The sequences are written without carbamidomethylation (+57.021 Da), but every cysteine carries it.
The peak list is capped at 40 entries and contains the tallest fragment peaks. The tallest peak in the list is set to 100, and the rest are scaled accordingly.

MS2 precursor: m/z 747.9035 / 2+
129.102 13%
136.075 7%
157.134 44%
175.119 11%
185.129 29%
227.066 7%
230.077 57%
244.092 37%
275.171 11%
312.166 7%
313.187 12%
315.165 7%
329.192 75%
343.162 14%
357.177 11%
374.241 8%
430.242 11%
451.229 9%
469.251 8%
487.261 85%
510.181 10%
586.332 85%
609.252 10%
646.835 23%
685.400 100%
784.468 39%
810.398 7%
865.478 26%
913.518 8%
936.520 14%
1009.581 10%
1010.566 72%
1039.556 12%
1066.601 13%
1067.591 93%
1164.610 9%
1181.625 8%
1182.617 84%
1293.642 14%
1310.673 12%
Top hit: ALQDGPQ[Deamidated]VVVGTPGR
Estimated probability: 90%
Alternative assignments: none
PTMs: deamidation on Q7 | Elemental formula: C64H107N19O22 | Precursor error: +5.8 ppm | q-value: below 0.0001 | Source protein: ATP-dependent RNA helicase eIF4A (SMACR_00367, A0A8S8ZRD4) | Taxon: Sordaria macrospora | Precursor neutral mass: 1493.792 Da
Assigned peaks:
a(2)+	157.134
y(1)+	175.119
b(2)+	185.129
QD internal	244.092
y(3)-NH3+	312.166
b(3)+	313.187
y(3)+	329.192
LQD internal	357.177
y(4)+	430.242
y(5)-H2O+	469.251
y(5)+	487.261
y(6)+	586.332
y(13)-H2O++	646.835
y(7)+	685.400
y(8)+	784.468
b(8)+	810.398
y(9)+	913.518
y(10)+	1010.566
y(11)+	1067.591
y(12)-H2O+	1164.610
y(12)+	1182.617
y(13)-NH3+	1293.642
y(13)+	1310.673

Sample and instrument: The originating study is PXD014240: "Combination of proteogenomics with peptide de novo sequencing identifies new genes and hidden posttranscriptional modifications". In terms of species, the sample is from Sordaria macrospora. The proteins had been digested by trypsin.